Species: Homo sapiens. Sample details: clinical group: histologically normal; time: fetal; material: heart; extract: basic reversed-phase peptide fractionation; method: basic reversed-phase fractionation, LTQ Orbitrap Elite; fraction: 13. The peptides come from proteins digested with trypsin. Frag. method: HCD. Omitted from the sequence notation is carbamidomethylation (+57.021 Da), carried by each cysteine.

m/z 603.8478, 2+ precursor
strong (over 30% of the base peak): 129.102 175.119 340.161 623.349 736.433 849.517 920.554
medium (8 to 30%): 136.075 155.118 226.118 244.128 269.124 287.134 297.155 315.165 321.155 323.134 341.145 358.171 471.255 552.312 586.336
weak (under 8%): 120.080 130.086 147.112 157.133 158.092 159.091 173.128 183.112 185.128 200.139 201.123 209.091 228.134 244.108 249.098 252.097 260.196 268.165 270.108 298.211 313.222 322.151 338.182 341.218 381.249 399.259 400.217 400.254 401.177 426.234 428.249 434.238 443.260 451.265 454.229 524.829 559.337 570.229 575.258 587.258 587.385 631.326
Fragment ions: y1 +R at 175.119, y2 +Y at 338.182, y3 +L at 451.265, y4 +T at 552.312, y5 +A at 623.349, y6 +L at 736.433, y7 +L at 849.517, y8 +A at 920.554, y9²⁺ +K at 524.829, b2 +(+43.01)-DK at 287.134, b3 +A at 358.171, b4 +L at 471.255, y1-NH3 at 158.092, y2-NH3 at 321.155, y3-NH3 at 434.238, b2-H2O at 269.124, b2-NH3 at 270.108, b3-H2O at 340.161, b3-NH3 at 341.145, b4-NH3 at 454.229, a4 at 443.260, int. AL-CO at 157.133, int. AL at 185.128, int. KA at 200.139, int. ALL at 298.211, int. KAL at 313.222, int. LLAT at 399.259, immonium Y at 136.075
Sequence: (+43.01)-DKALLATLYR
ID confidence: 0.99
Mods: carbamylation on the N-terminus
Molecular formula: C54H91N15O16
Calculated mass: 1205.6768 Da
Precursor mass error: +3.5 ppm
Explained intensity: 65%
Protein's organism: Homo sapiens
Stretches of unproven order: none